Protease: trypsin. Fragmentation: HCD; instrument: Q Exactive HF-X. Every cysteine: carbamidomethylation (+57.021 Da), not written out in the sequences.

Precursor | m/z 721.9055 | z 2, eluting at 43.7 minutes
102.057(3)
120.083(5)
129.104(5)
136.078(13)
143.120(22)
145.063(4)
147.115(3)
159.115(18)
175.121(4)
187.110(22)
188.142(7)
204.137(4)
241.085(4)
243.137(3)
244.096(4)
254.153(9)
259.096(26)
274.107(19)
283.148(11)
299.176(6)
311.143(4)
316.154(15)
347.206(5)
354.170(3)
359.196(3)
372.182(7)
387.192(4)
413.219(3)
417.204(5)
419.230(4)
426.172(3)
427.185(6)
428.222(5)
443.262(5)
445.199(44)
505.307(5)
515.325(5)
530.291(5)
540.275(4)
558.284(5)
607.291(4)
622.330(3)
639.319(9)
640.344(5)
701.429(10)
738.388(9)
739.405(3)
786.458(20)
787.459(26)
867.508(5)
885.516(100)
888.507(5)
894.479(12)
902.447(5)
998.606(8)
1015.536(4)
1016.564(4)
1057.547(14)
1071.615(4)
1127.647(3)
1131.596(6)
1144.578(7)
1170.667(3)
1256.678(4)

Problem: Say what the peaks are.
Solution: y(9) 885.516; b(4) 445.199; int(EE) 259.096; b(2) 187.110; a(2) 159.115; b(3) 316.154; y(7) 701.429; y(10) 998.606; int(EEI) 372.182; b(4)-H2O 427.185; y(1)-H2O 129.104; a(5) 530.291; y(9)^2 443.262; y(5) 505.307; y(9)-H2O 867.508; a(4) 417.204; b(5) 558.284; int(EE-H2O) 241.085; b(5)-H2O 540.275; y(11) 1127.647; Imm-E 102.057; y(1) 147.115; int(EEI-H2O) 354.170; int(EI) 243.137; int(VTGT) 359.196

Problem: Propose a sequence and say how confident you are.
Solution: SVEEIPSPVTGTVK
Posterior probability: 90%

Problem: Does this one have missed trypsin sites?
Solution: No, none.